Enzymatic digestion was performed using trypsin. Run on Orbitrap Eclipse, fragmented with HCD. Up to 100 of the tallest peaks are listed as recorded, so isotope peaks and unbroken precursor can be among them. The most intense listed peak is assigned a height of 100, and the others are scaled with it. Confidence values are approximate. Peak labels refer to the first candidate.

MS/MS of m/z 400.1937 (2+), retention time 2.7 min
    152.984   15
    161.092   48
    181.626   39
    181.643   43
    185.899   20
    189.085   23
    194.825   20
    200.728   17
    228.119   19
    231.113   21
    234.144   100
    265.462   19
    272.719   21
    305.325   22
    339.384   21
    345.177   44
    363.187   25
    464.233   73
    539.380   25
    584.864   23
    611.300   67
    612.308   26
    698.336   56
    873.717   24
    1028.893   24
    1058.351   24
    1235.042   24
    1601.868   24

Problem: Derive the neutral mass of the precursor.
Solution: Subtract 1.00728 from the m/z and multiply the result by 2: 798.373 Da.

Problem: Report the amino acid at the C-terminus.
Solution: K, that is, lysine.

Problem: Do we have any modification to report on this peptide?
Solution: No, none.

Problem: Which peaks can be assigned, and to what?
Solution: 234.144 y2 +SK; 363.187 y3 +E; 464.233 y4 +T; 611.300 y5 +F; 698.336 y6 +S; 189.085 b2 +TS; 345.177 y3-H2O; 161.092 a2; 612.308 y5 M+1

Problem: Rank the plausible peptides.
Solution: TSFTESK
Certainty: 0.99
Runners-up: none close

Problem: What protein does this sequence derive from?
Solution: Dolichyl-diphosphooligosaccharide--protein glycosyltransferase subunit WBP1 (WBP1, P33767), residues 197 to 203.